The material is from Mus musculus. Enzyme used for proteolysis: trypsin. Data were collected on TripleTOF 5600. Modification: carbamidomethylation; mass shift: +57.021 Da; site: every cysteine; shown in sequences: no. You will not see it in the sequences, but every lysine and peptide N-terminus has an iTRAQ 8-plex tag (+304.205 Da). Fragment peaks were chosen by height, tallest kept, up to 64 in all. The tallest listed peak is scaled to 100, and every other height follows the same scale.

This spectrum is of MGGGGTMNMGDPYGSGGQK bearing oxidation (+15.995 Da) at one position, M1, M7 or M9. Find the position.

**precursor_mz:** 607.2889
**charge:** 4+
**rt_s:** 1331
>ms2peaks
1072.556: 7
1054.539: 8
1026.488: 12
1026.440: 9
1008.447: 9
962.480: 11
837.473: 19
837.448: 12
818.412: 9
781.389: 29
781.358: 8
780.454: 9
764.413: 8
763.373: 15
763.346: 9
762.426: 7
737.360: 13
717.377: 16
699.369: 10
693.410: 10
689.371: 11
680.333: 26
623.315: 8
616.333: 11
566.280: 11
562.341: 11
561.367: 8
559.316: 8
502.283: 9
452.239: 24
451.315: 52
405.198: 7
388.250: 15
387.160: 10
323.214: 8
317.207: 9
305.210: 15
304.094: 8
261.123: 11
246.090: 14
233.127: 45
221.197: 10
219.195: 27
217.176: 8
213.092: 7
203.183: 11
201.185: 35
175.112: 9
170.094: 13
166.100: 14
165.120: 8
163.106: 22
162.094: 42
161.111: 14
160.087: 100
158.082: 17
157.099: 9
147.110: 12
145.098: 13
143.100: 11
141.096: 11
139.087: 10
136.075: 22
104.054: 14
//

The site is M1, and the peptide is written M(ox)GGGGTMNMGDPYGSGGQK. b1 at 452.239, b5 at 680.333 and b6 at 781.389 can be explained by M1 but not by M7. What is seen for b1 at 452.239, b5 at 680.333 and b6 at 781.389 fits M1 and does not fit M9.

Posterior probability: 99%
Fragment matches: y1 = 451.32, b6 = 781.39, b5 = 680.33, b1 = 452.24, immonium Y = 136.08, y6 = 837.47, intact tag = 305.21, b6-H2O = 763.37, immonium M = 104.05, y2-NH3 = 562.34, b5-CH4SO = 616.33, b3 = 566.28, y4 = 693.41, b8-H2O = 1008.45, y5 = 780.45, int MGD = 304.09, b4 = 623.32, b4-CH4SO = 559.32, y2-H2O = 561.37